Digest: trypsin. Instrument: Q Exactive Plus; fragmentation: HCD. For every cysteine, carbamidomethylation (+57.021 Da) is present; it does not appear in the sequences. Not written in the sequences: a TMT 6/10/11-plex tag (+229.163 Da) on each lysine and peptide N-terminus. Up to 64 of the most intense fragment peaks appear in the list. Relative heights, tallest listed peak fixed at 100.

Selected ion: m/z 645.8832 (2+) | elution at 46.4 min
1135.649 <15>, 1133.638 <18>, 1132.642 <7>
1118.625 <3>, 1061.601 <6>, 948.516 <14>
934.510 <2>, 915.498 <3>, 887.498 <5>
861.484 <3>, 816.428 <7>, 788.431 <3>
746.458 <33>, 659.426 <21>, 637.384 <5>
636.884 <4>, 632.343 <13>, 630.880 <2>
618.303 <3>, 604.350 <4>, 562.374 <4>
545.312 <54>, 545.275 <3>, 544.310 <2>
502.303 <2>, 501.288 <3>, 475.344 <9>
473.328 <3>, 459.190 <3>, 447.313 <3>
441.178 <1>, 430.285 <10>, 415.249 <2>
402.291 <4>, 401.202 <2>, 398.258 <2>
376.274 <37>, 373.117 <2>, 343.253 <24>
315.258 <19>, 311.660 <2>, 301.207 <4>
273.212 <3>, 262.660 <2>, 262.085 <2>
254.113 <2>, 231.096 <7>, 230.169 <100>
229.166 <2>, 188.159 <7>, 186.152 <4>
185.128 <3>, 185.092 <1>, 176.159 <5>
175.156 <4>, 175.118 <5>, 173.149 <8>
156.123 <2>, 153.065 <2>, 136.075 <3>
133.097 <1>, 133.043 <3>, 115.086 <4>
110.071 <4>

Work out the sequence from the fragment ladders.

For precursor m/z 645.8832 and charge 2+: neutral mass 1289.752 Da.

y series | from C-terminus | start H2O + H+ (19.018):
y1 376.274: +357.256 = K(+229.16)
y2 475.344: +99.070 = V
y3 562.374: +87.030 = S
y4 659.426: +97.052 = P
y5 746.458: +87.032 = S
y6 861.484: +115.026 = D
y7 948.516: +87.032 = S
From the last y ion to the intact peptide (MH+): 342.24 = L/I with the terminal +229.16

b series, reading in from the N-terminus, initial value a proton (1.007):
b1 343.253: +342.246 = L/I with the terminal +229.16
b2 430.285: +87.032 = S
b3 545.312: +115.027 = D
b4 632.343: +87.031 = S
b6 816.428: +184.085 = a gap consistent with P + S
b7 915.498: +99.070 = V
From the final b ion to the full peptide (MH+, water subtracted): 357.25 = K(+229.16)

The sequence assigned to this spectrum is LSDSPSVK, and its computed mass is 1289.760 Da. The ladders do not distinguish L from I.

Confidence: 99%
Peak annotations: int SP = 185.092, whole tag = 230.169, a1 = 315.258, b1 = 343.253, y1 = 376.274, a2 = 402.291, b2 = 430.285, y2 = 475.344, b3 = 545.312, y3 = 562.374, a4 = 604.350, b4 = 632.343, parent-18^2 = 636.884, parent-18^2 iso1 = 637.384, y4 = 659.426, y5 = 746.458, a6 = 788.431, b6 = 816.428, y6 = 861.484, a7 = 887.498, b7 = 915.498, y7 = 948.516